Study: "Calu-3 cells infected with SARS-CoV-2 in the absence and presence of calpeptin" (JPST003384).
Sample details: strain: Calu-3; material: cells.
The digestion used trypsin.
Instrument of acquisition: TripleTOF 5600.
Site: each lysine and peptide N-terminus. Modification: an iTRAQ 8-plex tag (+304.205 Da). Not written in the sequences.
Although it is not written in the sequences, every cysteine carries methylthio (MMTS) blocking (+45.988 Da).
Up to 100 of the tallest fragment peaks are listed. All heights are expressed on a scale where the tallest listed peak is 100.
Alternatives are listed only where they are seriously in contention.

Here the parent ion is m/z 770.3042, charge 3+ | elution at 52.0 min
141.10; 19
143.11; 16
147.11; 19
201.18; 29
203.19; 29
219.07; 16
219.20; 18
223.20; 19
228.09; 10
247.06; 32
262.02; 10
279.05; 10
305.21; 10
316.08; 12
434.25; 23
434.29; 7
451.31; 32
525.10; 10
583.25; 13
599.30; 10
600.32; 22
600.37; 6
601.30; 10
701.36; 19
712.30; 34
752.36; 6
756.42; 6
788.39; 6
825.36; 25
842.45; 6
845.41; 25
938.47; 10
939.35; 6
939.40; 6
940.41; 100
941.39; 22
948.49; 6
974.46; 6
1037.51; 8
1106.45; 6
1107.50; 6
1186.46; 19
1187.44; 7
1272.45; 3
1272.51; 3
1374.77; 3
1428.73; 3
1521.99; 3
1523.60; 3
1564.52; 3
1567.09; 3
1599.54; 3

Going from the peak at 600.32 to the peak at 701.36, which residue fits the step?
The gap equals 101.04 and corresponds to threonine (T), which has a residue mass of 101.05.

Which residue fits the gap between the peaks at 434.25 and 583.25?
Delta = 149.00; match: cysteine (C) with methylthio (MMTS) blocking (residue mass 149.00).

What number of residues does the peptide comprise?
The peptide has 14 residues.

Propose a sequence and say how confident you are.
  ECELDPCCEGSTCK, probability 99%

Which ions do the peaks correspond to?
  305.21 intact tag
  434.25 b1+
  434.29 y1-NH3+
  451.31 y1+
  583.25 b2+
  600.32 y2+
  701.36 y3+
  712.30 b3+
  788.39 y4+
  845.41 y5+
  940.41 b5+
  974.46 y6+
  1106.45 y7-NH3+
  1186.46 b7+
  1272.45 y8+

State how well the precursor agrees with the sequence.
Theoretical m/z = 770.3061, thus error = -2.5 ppm.

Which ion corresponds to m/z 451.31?
m/z 451.31 is labelled y1+, which refers to the last residue (K), charge 1+.

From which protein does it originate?
Disintegrin and metalloproteinase domain-containing protein 9 (ADAM9, Q13443), residues 435 to 448.